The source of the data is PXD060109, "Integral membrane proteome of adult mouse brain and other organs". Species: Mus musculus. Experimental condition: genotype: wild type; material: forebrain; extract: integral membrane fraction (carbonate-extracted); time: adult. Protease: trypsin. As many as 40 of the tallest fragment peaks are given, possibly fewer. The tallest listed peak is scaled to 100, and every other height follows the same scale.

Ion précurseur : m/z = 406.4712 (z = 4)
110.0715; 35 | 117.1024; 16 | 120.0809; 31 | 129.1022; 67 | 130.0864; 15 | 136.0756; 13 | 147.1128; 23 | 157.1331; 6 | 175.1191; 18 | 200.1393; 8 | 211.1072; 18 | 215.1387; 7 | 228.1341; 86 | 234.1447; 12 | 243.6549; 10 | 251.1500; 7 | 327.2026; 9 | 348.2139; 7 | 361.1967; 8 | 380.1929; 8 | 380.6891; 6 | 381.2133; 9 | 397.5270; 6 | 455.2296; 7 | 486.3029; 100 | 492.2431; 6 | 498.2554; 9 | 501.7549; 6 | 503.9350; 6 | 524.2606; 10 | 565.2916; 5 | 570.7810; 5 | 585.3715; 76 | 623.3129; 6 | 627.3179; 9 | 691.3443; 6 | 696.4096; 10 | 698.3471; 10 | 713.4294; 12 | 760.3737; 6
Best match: LKELHLEHNQFSK - 0.99
Modifications: none
Chemical formula: C73H115N21O21
Calculated mass: 1621.8576 Da
Explained intensity: 34%
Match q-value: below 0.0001
Ions assigned:
110.0715; 35 imm(H) | 117.1024; 16 ? | 120.0809; 31 imm(F) | 129.1022; 67 y1-H2O+ | 130.0864; 15 y1-NH3+ | 136.0756; 13 ? | 147.1128; 23 y1+ | 157.1331; 6 ? | 175.1191; 18 ? | 200.1393; 8 ? | 211.1072; 18 ? | 215.1387; 7 ? | 228.1341; 86 ? | 234.1447; 12 y2+ | 243.6549; 10 ? | 251.1500; 7 ? | 327.2026; 9 ? | 348.2139; 7 ? | 361.1967; 8 ? | 380.1929; 8 int ELH | 380.6891; 6 y6++ | 381.2133; 9 y3+ | 397.5270; 6 ? | 455.2296; 7 ? | 486.3029; 100 ? | 492.2431; 6 y4-NH3+ | 498.2554; 9 ? | 501.7549; 6 y8++ | 503.9350; 6 y12+++ | 524.2606; 10 ? | 565.2916; 5 ? | 570.7810; 5 ? | 585.3715; 76 ? | 623.3129; 6 y5+ | 627.3179; 9 ? | 691.3443; 6 y11++ | 696.4096; 10 ? | 698.3471; 10 ? | 713.4294; 12 ? | 760.3737; 6 y6+
Likely interfering peptide: VQVPLTR (2+, m/z 406.75): y1+ 175.1191, b2+ 228.1341, b3+ 327.2026, y4+ 486.3029, y5+ 585.3715, y6+ 713.4294